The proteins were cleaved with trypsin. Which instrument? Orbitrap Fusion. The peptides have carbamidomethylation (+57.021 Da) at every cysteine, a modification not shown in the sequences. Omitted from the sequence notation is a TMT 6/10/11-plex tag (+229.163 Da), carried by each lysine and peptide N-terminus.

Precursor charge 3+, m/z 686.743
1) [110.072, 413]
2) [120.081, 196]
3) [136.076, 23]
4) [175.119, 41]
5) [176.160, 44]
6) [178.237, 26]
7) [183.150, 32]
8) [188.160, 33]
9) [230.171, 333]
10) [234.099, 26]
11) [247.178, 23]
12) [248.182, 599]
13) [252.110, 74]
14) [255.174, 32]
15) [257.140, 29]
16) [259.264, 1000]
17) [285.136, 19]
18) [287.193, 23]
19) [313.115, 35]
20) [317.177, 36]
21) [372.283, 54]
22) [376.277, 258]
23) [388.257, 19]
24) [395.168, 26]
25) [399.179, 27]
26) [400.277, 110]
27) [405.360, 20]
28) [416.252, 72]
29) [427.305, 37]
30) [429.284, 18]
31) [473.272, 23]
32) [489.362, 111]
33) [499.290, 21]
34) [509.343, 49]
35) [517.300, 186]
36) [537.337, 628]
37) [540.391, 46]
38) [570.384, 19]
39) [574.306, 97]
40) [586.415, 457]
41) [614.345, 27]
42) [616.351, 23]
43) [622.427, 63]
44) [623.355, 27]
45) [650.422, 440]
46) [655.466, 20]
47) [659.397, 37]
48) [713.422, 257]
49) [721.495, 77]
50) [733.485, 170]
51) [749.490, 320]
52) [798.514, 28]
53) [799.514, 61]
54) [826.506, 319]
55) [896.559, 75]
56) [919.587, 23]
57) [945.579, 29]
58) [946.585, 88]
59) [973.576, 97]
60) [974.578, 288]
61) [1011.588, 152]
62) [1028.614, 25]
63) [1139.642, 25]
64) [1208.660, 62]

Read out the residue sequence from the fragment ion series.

From precursor m/z 686.743 and charge 3+, the neutral mass comes to 2057.207 Da.

For the y series, read from the C-terminus and start from water plus a proton (19.018):
y1 376.277: +357.259 = K(+229.16)
y2 489.362: +113.085 = L/I
y3 586.415: +97.053 = P
y4 733.485: +147.070 = F
y6 919.587: +186.102 = a gap (could be S + V, in either order)
What is left from the last y ion to MH+: 1138.63 = an unresolved gap

Starting from a proton (1.007), the b series reads from the N-terminus:
b1 287.193: +286.186 = G with the terminal +229.16
b2 400.277: +113.084 = L/I
b3 537.337: +137.060 = H
b4 650.422: +113.085 = L/I
b5 749.490: +99.068 = V
b6 896.559: +147.069 = F
b7 1011.588: +115.029 = D
b8 1139.642: +128.054 = Q

These steps get as far as GLHLVFDQ[186.102]FPLK, leaving the gaps open. Leu and Ile weigh the same, so both are written L.

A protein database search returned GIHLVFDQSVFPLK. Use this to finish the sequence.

SV weighs 186.100, for the gap of 186.102.
The whole peptide comes to 2057.208 Da, against 2057.207 measured.

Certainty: 99%
Annotation: imm H (110.07), imm F (120.08), whole tag (230.17), b1 (287.19), a2 (372.28), y1 (376.28), b2 (400.28), y2 (489.36), a3 (509.34), b3 (537.34), y3 (586.42), a4 (622.43), b4 (650.42), a5 (721.50), y4 (733.49), b5 (749.49), b6 (896.56), y6 (919.59), b7 (1011.59), b8 (1139.64), b9-H2O (1208.66)